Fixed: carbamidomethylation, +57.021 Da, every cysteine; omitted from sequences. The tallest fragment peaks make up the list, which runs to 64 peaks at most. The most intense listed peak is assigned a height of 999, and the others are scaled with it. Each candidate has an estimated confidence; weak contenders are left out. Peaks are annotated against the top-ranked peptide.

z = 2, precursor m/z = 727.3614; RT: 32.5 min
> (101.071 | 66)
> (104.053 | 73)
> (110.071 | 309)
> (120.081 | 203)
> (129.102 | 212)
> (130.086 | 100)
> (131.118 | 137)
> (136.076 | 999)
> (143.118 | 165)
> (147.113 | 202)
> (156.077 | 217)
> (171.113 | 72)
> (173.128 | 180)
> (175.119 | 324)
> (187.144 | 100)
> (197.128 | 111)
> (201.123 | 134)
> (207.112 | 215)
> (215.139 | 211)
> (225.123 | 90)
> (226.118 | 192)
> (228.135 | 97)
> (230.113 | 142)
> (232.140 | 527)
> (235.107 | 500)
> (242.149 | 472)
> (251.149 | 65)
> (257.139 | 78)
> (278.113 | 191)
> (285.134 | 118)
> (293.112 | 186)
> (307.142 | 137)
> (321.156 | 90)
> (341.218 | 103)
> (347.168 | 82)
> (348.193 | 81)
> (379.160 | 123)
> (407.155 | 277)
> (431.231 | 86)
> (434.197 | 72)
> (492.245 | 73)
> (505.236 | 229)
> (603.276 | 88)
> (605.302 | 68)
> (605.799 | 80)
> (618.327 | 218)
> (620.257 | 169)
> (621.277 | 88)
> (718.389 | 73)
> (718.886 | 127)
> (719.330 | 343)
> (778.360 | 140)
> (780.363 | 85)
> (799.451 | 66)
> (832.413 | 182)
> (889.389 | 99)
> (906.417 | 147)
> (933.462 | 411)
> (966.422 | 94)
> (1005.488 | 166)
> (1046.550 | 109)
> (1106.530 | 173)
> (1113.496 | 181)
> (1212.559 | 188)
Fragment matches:
- y1, 147.113
- y2, 307.142
- y5, 618.327
- y6, 778.360
- y7, 906.417
- y8, 1005.488
- y9, 1106.530
- b2, 235.107
- b3, 348.193
- b8, 933.462
- y1-H2O, 129.102
- y1-NH3, 130.086
- y7-NH3, 889.389
- b4-H2O, 431.231
- a2, 207.112
- imm(Q), 101.071
- imm(Y), 136.076
Candidate: YALTVQCPTLCK
P(correct): 0.99
Also possible: n/a
PTMs: only the fixed ones; Molecular formula: C63H104N16O19S2; Explained intensity: 35%; Backbone bonds with an ion: 9 of 11; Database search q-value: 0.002; Observed mass: 1452.708 Da

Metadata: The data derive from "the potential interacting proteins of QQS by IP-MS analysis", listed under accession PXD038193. The specimen is from Arabidopsis thaliana. Sample conditions: material: anthers; time: flower stage 12-15; genotype: QQS overexpression (35S:QQS-Flag); extract: anti-FLAG immunoprecipitation. Digestion: trypsin. The instrument in this experiment was LTQ; ions were fragmented by HCD.